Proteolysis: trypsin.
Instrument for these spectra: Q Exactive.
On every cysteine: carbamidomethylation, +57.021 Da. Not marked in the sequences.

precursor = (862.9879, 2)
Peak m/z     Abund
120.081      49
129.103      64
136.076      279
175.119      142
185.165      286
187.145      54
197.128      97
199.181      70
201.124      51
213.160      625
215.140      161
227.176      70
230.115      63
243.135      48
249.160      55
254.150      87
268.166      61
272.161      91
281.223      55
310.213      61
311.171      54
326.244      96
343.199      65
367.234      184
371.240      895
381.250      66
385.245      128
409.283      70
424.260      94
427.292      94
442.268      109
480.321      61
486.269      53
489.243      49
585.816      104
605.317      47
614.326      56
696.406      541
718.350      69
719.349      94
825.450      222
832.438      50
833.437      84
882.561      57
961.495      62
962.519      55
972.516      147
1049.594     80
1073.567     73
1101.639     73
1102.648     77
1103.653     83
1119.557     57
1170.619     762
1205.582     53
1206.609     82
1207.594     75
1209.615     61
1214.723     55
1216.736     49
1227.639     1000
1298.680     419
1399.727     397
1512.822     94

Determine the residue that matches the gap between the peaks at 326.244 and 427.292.
A residue mass of 101.048, that of threonine (T), matches the observed gap of 101.048.

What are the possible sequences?
VLITAGPTFEPLDPVR
Confidence: secure, 99%

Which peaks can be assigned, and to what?
120.081: imm F | 175.119: y(1) | 185.165: a(2) | 187.145: internal IT-28 | 197.128: internal PV | 199.181: internal LI-28 | 213.160: b(2) | 215.140: internal IT | 227.176: internal LI | 230.115: internal TAG | 326.244: b(3) | 343.199: internal ITAG | 371.240: y(3) | 409.283: b(4)-18 | 427.292: b(4) | 480.321: b(5)-18 | 486.269: y(4) | 585.816: y(10)^2 | 605.317: y(11)-18^2 | 614.326: y(11)^2 | 696.406: y(6) | 825.450: y(7) | 972.516: y(8) | 1073.567: y(9) | 1170.619: y(10) | 1227.639: y(11) | 1298.680: y(12) | 1399.727: y(13) | 1512.822: y(14)

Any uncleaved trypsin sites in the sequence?
No.